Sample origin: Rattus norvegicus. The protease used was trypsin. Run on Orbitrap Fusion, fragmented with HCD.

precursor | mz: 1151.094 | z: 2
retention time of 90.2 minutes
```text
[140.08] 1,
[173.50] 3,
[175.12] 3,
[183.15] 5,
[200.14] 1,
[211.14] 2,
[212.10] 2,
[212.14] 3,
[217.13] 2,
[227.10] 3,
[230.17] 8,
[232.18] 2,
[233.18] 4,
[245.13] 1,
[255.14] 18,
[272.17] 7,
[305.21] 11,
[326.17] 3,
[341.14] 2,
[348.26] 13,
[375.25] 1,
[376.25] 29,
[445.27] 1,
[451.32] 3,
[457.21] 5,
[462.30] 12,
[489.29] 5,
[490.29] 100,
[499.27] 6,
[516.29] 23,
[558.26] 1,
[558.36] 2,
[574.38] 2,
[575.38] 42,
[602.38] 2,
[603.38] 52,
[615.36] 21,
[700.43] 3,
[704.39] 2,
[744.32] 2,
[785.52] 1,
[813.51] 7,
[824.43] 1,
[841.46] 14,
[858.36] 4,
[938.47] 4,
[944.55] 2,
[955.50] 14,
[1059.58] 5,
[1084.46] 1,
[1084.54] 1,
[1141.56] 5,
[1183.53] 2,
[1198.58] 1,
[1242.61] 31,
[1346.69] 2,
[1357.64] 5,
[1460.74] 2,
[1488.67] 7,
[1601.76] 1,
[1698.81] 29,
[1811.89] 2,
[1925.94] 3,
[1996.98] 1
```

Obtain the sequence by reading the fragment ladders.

The precursor ion at m/z 1151.094 carries charge 2+, so its neutral mass is 2300.173 Da.

y series read C-terminus first; origin at water plus a proton (19.018):
y1 175.12: +156.10 = R
y2 272.17: +97.05 = P
y4 516.29: +244.12 = possibly F + P, or L/I + M (order not shown)
y5 615.36: +99.07 = V
y7 841.46: +226.10 = possibly E + P (order not shown)
y8 955.50: +114.04 = N
y9 1084.54: +129.04 = E
y10 1141.56: +57.02 = G
y11 1242.61: +101.05 = T
y12 1357.64: +115.03 = D
y13 1488.67: +131.03 = M
y14 1601.76: +113.09 = L/I
y15 1698.81: +97.05 = P
y16 1811.89: +113.08 = L/I
y17 1925.94: +114.05 = N
End of the y ladder to MH+: 375.24 = A with the terminal +304.21

With a proton (1.007) as the starting point, the b ladder from the N-terminus reads:
b1 376.25: +375.24 = A with the terminal +304.21
b2 490.29: +114.04 = N
b3 603.38: +113.09 = L/I
b4 700.43: +97.05 = P
b5 813.51: +113.08 = L/I
b6 944.55: +131.04 = M
b7 1059.58: +115.03 = D
b? 1346.69: +287.11 = possibly T + W (order not shown)
b? 1460.74: +114.05 = N

What the steps support is [+304.2071]-ANLPLMDTGEN(226.10 Da)V(244.12 Da)PR; they leave the rest open. Leu and Ile weigh the same, so both are written L.

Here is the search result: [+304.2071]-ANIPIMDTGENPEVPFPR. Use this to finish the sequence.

- PE: calculated 226.095, observed 226.10
- PF: calculated 244.121, observed 244.12
Calculated mass 2300.180 Da; observed 2300.173 Da.

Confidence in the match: high
Fragment annotation: 175.12 is y1, 272.17 is y2, 516.29 is y4, 615.36 is y5, 841.46 is y7, 955.50 is y8, 1084.54 is y9, 1141.56 is y10, 1242.61 is y11, 1357.64 is y12, 1488.67 is y13, 1601.76 is y14, 1698.81 is y15, 1811.89 is y16, 1925.94 is y17, 376.25 is b1, 490.29 is b2, 603.38 is b3, 700.43 is b4, 813.51 is b5, 944.55 is b6, 1059.58 is b7, 1346.69 is b10, 1460.74 is b11, 255.14 is y2-NH3, 499.27 is y4-NH3, 824.43 is y7-NH3, 938.47 is y8-NH3, 348.26 is a1, 462.30 is a2, 575.38 is a3, 785.52 is a5, 183.15 is int. IP-CO, 211.14 is int. IP, 212.10 is int. NP, 217.13 is int. PF-CO, 227.10 is int. PE, 245.13 is int. PF, 326.17 is int. PEV, 341.14 is int. ENP, 457.21 is int. PIMD, 558.26 is int. PIMDT, 305.21 is cleaved tag